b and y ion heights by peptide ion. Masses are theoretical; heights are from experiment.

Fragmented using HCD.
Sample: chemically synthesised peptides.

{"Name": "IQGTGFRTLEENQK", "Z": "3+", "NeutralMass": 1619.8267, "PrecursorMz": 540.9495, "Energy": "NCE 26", "moz": [147.113,242.150,299.171,389.214,518.257,611.315,647.299,661.839,690.349,754.379], "relInt": [2,14,1,1,1,4,1,4,100,31], "label": ["y1","b2","b3","y3","y4","y10++","y5","y11++","y12++","y13++"]}

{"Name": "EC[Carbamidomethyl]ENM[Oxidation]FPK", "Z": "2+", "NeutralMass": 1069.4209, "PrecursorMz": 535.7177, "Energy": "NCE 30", "moz": [147.113,244.166,290.081,391.181,391.234,471.196,538.269,652.312,680.201,781.355,941.386], "relInt": [21,100,13,1,40,24,23,62,1,86,7], "label": ["y1","y2","b2","y6++","y3","y7++","y4","y5","b5","y6","y7"]}

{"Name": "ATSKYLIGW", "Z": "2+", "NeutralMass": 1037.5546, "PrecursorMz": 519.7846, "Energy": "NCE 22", "moz": [173.092,205.097,262.119,375.203,388.219,389.229,433.742,484.266,488.287,551.282,651.350,664.366,777.451,779.445,834.472,866.477,967.525], "relInt": [25,39,100,10,2,1,2,7,1,2,3,21,82,6,39,64,4], "label": ["b2","y1","y2","y3","b4","b7++","y7++","y8++","y4","b5","y5","b6","b7","y6","b8","y7","y8"]}

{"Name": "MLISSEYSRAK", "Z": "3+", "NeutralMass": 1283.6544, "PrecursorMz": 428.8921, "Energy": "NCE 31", "moz": [147.113,245.132,312.677,374.251,377.198,420.714,461.283,464.230,520.772,577.314,624.346,753.389,840.421,927.453], "relInt": [3,28,3,3,5,28,25,63,43,17,45,25,51,100], "label": ["y1","b2","y5++","y3","y6++","y7++","y4","y8++","y9++","y10++","y5","y6","y7","y8"]}

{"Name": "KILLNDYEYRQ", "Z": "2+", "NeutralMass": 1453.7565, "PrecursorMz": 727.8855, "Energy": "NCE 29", "moz": [147.076,242.186,303.178,355.270,466.241,468.354,550.754,582.397,595.283,607.296,654.851,697.424,758.347,860.488,873.374,987.417,989.530,1100.501,1152.594,1213.585,1326.669], "relInt": [8,25,8,29,41,20,1,3,13,4,19,13,48,3,27,81,8,68,3,100,24], "label": ["y1","b2","y2","b3","y3","b4","y8++","b5","y4","y9++","b10++","b6","y5","b7","y6","y7","b8","y8","b9","y9","y10"]}